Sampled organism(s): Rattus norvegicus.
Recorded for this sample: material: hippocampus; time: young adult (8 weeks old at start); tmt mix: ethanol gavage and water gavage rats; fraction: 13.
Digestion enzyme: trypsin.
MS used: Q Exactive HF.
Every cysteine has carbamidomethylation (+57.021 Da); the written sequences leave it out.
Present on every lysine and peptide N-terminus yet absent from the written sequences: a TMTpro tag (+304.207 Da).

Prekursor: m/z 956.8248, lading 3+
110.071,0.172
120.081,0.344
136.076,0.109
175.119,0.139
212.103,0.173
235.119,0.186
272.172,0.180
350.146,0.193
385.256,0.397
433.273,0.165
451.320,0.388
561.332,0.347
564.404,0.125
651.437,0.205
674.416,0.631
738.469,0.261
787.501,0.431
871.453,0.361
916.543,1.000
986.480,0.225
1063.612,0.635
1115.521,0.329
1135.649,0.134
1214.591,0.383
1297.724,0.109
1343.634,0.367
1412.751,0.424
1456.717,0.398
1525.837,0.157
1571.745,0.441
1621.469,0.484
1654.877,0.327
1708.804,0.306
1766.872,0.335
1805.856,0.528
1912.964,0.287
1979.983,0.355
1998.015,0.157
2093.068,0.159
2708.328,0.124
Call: QQLLEFPHDLEVEDLEEDIPR
Assignment confidence: high
Share of listed intensity explained: 75% | Protein match: Zinc finger protein neuro-d4 (Dpf1, P56163) | Protein positions: 144-164 | Observed mass: 2867.453 Da
Fragment matches:
110.071,0.172 imm. H
120.081,0.344 imm. F
136.076,0.109 ?
175.119,0.139 y1
212.103,0.173 ?
235.119,0.186 int. PH
272.172,0.180 y2
350.146,0.193 int. PHD
385.256,0.397 y3
433.273,0.165 b1
451.320,0.388 ?
561.332,0.347 b2
564.404,0.125 ?
651.437,0.205 ?
674.416,0.631 b3
738.469,0.261 ?
787.501,0.431 b4
871.453,0.361 y7
916.543,1.000 b5
986.480,0.225 y8
1063.612,0.635 b6
1115.521,0.329 y9
1135.649,0.134 ?
1214.591,0.383 y10
1297.724,0.109 b8
1343.634,0.367 y11
1412.751,0.424 b9
1456.717,0.398 y12
1525.837,0.157 b10
1571.745,0.441 y13
1621.469,0.484 ?
1654.877,0.327 b11
1708.804,0.306 y14
1766.872,0.335 ?
1805.856,0.528 y15
1912.964,0.287 ?
1979.983,0.355 ?
1998.015,0.157 b14
2093.068,0.159 ?
2708.328,0.124 ?